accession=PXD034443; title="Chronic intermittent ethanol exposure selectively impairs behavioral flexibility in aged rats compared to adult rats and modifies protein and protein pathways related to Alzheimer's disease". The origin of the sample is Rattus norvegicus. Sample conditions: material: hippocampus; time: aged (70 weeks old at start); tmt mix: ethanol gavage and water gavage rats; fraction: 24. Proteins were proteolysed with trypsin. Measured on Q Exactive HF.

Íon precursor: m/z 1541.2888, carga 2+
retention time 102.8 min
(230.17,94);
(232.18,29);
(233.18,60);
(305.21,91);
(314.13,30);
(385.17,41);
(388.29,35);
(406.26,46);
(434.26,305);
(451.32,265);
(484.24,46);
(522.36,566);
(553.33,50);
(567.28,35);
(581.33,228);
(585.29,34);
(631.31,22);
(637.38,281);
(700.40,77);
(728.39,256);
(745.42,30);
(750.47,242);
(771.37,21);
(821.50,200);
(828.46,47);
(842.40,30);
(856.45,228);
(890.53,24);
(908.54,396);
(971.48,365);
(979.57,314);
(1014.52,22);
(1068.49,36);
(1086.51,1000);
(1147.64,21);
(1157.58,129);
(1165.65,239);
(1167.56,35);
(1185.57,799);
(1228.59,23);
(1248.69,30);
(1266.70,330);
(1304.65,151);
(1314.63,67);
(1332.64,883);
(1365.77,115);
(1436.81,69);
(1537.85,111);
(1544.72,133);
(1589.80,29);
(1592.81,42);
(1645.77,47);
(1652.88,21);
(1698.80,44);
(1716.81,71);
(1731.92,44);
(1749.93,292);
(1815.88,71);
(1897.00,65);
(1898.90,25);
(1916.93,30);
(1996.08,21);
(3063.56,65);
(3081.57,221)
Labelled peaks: 305.21 [whole tag], 314.13 [internal PDT], 385.17 [internal PDTA], 406.26 [a1], 434.26 [b1], 451.32 [y1], 484.24 [internal PDTAV], 522.36 [y2], 553.33 [a2], 581.33 [b2], 585.29 [internal PDTAVT], 637.38 [y3], 700.40 [a3], 728.39 [b3], 750.47 [y4], 821.50 [y5], 828.46 [a4], 856.45 [b4], 890.53 [y6-18], 908.54 [y6], 971.48 [b5], 979.57 [y7], 1068.49 [b6-18], 1086.51 [b6], 1147.64 [y8-18], 1157.58 [a7], 1165.65 [y8], 1167.56 [b7-18], 1185.57 [b7], 1248.69 [y9-18], 1266.70 [y9], 1304.65 [a8], 1314.63 [b8-18], 1332.64 [b8], 1365.77 [y10], 1436.81 [y11], 1537.85 [y12], 1544.72 [b10], 1645.77 [b11], 1652.88 [y13], 1698.80 [b12-18], 1716.81 [b12], 1731.92 [y14-18], 1749.93 [y14], 1815.88 [b13], 1897.00 [y15], 1898.90 [b14-18], 1916.93 [b14], 1996.08 [y16], 3081.57 [precursor]
ID: (+304.21)-EFFQDDVFPDTAVTWASALDAK(+304.21)
Certainty: firm
Other possibilities: none close
Calculated mass: 3080.5628 Da | Share of listed intensity explained: 94% | Cleavages seen: 21 of 21 | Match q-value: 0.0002 | Taxon: Rattus norvegicus | Order not shown by the fragments: none